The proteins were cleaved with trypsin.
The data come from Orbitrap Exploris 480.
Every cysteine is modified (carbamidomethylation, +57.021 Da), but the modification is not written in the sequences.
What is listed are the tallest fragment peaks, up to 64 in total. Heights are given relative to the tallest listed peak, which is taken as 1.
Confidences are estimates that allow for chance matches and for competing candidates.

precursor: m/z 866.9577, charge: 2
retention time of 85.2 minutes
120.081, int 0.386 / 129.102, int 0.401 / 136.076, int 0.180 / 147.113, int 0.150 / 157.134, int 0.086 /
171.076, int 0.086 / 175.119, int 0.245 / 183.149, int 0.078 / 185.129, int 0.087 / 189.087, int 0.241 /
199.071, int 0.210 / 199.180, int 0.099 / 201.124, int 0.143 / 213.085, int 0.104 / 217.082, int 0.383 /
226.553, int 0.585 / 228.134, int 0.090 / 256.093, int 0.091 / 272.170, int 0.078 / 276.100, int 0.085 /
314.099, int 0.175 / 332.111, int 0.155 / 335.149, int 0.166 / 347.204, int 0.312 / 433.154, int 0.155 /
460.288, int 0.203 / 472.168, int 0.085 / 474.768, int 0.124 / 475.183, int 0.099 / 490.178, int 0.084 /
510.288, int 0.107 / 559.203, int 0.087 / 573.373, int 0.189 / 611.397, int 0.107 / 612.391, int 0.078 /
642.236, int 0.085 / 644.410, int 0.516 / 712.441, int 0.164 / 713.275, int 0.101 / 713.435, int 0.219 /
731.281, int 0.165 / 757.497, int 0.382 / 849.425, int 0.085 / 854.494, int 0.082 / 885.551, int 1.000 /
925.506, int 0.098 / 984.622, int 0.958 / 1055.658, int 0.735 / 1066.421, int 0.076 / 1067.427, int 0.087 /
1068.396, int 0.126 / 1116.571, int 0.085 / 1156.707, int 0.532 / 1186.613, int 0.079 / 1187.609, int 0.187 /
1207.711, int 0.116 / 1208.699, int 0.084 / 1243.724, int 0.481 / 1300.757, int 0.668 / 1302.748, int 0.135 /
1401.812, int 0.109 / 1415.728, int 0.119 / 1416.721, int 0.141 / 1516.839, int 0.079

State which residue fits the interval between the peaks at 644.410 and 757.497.
They sit 113.087 apart, and that matches leucine or isoleucine (L/I) (residue mass 113.084).

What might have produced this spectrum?
DTDTGSTAVQIALLTAR
Assignment confidence: 99%
Alternative assignments: nothing close

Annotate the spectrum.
{"y8+": 885.551, "y9+": 984.622, "y10+": 1055.658, "y13+": 1300.757, "y11+": 1156.707, "y6+": 644.410, "b2+": 217.082, "y7+": 757.497, "y3+": 347.204, "y1+": 175.119, "a2+": 189.087, "b2-H2O+": 199.071, "y4+": 460.288, "y5+": 573.373, "b3-H2O+": 314.099, "b8-H2O+": 731.281, "b3+": 332.111, "b4+": 433.154, "y14+": 1401.812, "int(VQ)": 228.134, "int(IA)": 185.129, "b6-H2O+": 559.203, "int(IA-CO)": 157.134, "b5-H2O+": 472.168, "b5+": 490.178, "y15+": 1516.839}

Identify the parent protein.
Small ribosomal subunit protein uS15 (rpsO, H9UEM3), residues 14 to 30.